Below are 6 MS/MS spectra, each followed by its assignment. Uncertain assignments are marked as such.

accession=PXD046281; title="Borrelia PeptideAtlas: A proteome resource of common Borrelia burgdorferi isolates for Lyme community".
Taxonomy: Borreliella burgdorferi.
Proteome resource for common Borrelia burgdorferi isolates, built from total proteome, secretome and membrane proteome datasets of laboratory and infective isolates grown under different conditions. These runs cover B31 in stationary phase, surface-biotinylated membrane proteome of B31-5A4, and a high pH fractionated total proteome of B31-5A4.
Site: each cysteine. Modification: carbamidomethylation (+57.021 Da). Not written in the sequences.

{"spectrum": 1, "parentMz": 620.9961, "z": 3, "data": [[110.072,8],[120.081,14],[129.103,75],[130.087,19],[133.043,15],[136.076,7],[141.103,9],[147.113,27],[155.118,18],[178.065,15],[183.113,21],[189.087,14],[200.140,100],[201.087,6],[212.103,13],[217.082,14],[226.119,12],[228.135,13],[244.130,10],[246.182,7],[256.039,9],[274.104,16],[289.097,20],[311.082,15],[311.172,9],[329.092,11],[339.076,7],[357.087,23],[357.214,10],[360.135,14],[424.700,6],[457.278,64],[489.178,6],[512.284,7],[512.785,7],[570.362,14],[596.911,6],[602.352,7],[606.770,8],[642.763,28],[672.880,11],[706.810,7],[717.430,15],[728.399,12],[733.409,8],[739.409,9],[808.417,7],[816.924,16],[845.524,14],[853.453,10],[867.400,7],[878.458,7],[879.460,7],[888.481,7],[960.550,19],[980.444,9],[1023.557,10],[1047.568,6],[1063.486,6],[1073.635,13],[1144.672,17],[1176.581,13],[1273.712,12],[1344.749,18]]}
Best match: NICQAEALDKFLPNVK at M+1, 0.90
What each peak is:
* 147.113 = y1
* 246.182 = y2
* 457.278 = y4
* 570.362 = y5
* 717.430 = y6
* 845.524 = y7
* 960.550 = y8
* 1073.635 = y9
* 1144.672 = y10
* 1273.712 = y11
* 1344.749 = y12
* 672.880 = y12²⁺
* 816.924 = y14²⁺
* 228.135 = b2
* 129.103 = y1-H2O
* 130.087 = y1-NH3
* 728.399 = y13-NH3²⁺
* 808.417 = y14-NH3²⁺
* 200.140 = a2
* 201.087 = internal-AE
* 212.103 = internal-PN
* 244.130 = internal-DK
* 289.097 = internal-CQ
* 311.172 = internal-PNV
* 357.214 = internal-LDK
* 360.135 = internal-CQA
* 489.178 = internal-CQAE
* 120.081 = Imm-F
* 133.043 = Imm-C(cam)

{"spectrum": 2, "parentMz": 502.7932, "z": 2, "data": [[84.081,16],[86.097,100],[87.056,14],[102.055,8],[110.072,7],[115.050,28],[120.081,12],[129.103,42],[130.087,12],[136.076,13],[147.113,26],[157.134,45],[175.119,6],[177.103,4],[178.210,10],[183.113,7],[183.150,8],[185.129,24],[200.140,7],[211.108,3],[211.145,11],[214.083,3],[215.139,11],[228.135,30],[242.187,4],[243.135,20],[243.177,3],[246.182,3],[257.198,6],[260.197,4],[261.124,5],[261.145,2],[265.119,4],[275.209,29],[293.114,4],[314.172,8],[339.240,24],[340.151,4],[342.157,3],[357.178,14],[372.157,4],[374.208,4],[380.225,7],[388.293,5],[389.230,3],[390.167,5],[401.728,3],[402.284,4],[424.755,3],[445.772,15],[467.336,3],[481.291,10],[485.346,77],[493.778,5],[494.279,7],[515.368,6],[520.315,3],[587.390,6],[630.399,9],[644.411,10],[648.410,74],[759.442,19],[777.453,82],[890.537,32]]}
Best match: (ac)-ALEYPIKK at M+1, 0.90
What each peak is:
* 147.113 = y1
* 275.209 = y2
* 388.293 = y3
* 485.346 = y4
* 243.177 = y4²⁺
* 648.410 = y5
* 777.453 = y6
* 389.230 = y6²⁺
* 890.537 = y7
* 445.772 = y7²⁺
* 129.103 = y1-H2O
* 130.087 = y1-NH3
* 257.198 = y2-H2O
* 467.336 = y4-H2O
* 759.442 = y6-H2O
* 380.225 = y6-H2O²⁺
* 493.778 = precursor-NH3²⁺
* 183.150 = internal-PI-CO
* 211.145 = internal-PI
* 215.139 = internal-LE-CO
* 242.187 = internal-IK
* 243.135 = internal-LE
* 261.124 = internal-YP
* 265.119 = internal-EY-CO
* 293.114 = internal-EY
* 339.240 = internal-PIK
* 372.157 = internal-EYP-H2O
* 374.208 = internal-YPI
* 390.167 = internal-EYP
* 84.081 = Imm-K-NH3
* 86.097 = Imm-L/I
* 102.055 = Imm-E
* 136.076 = Imm-Y
* 494.279 = precursor-NH3²⁺ iso1

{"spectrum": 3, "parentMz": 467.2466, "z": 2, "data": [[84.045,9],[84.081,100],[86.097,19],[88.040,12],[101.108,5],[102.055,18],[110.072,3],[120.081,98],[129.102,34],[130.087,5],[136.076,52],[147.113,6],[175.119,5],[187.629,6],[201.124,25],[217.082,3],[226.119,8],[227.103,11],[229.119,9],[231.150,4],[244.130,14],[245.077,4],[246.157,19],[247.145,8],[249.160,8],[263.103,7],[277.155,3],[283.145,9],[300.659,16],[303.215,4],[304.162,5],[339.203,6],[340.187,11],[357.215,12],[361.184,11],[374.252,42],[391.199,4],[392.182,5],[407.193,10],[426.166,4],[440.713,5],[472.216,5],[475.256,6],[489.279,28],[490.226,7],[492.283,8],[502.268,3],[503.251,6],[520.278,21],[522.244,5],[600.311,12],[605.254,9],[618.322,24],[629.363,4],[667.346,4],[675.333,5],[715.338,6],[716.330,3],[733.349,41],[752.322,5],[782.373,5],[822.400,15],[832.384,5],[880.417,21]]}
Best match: no reliable match

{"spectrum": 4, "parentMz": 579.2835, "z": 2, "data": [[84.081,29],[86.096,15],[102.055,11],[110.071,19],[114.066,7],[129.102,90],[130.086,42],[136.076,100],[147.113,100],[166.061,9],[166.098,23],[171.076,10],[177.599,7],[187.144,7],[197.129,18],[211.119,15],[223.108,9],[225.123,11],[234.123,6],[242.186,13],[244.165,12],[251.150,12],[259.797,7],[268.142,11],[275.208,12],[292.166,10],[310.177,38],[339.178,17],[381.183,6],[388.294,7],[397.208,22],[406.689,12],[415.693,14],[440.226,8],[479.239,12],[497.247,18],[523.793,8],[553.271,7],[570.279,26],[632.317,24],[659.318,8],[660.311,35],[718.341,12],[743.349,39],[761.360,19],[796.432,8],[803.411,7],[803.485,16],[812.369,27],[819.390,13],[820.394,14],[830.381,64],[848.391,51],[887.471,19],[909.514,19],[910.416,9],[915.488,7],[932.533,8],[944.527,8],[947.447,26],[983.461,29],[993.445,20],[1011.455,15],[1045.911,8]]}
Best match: (pyro)-EVVSY(ph)DKKK, 0.99
Error: -0.4 ppm
What each peak is:
* 147.113 = y1
* 275.208 = y2
* 761.360 = y5
* 381.183 = y5²⁺
* 848.391 = y6
* 310.177 = b3
* 397.208 = b4
* 1011.455 = b8
* 129.102 = y1-H2O
* 130.086 = y1-NH3
* 743.349 = y5-H2O
* 830.381 = y6-H2O
* 415.693 = y6-H2O²⁺
* 292.166 = b3-H2O
* 993.445 = b8-H2O
* 983.461 = a8
* 570.279 = precursor-H2O²⁺
* 84.081 = Imm-K-NH3
* 102.055 = Imm-E
* 136.076 = Imm-Y

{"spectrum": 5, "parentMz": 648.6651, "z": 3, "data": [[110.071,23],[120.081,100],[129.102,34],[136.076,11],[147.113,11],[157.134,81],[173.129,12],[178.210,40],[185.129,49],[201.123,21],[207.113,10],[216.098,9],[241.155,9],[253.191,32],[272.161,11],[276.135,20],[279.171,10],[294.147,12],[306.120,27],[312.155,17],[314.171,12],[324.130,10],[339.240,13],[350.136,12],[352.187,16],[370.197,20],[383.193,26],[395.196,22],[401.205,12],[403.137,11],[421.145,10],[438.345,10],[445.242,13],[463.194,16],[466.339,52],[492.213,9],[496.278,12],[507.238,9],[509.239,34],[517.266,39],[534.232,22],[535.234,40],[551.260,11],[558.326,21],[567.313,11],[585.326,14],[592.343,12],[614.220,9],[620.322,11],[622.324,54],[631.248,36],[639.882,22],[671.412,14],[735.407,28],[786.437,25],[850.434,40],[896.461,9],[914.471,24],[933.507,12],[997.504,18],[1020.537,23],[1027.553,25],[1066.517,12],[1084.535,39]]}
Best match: ALESIAFQSFDILNTM(ox)K, 0.99
Error: +1.3 ppm
What each peak is:
* 147.113 = y1
* 294.147 = y2
* 395.196 = y3
* 509.239 = y4
* 622.324 = y5
* 735.407 = y6
* 850.434 = y7
* 997.504 = y8
* 1084.535 = y9
* 185.129 = b2
* 314.171 = b3
* 401.205 = b4
* 585.326 = b6
* 129.102 = y1-H2O
* 276.135 = y2-H2O
* 445.242 = y4-CH4SO
* 492.213 = y4-NH3
* 558.326 = y5-CH4SO
* 671.412 = y6-CH4SO
* 786.437 = y7-CH4SO
* 933.507 = y8-CH4SO
* 1020.537 = y9-CH4SO
* 1066.517 = y9-H2O
* 383.193 = b4-H2O
* 496.278 = b5-H2O
* 567.313 = b6-H2O
* 157.134 = a2
* 173.129 = internal-SI-CO
* 201.123 = internal-SI
* 216.098 = internal-QS
* 272.161 = internal-SIA
* 350.136 = internal-SFD
* 120.081 = Imm-F

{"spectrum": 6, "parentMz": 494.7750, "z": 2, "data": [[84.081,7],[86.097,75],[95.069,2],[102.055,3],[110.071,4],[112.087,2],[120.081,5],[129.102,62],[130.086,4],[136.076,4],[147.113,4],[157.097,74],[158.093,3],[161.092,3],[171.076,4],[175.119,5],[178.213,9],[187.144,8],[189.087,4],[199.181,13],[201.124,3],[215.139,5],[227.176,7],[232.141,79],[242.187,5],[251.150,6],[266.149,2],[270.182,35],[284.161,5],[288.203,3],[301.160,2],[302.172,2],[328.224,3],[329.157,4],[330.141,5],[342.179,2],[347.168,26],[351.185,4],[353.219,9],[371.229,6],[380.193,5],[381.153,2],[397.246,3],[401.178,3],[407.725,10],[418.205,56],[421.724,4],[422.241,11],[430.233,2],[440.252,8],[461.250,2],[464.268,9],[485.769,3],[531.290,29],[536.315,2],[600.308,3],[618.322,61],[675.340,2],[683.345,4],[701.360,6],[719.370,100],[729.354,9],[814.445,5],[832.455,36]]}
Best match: not identified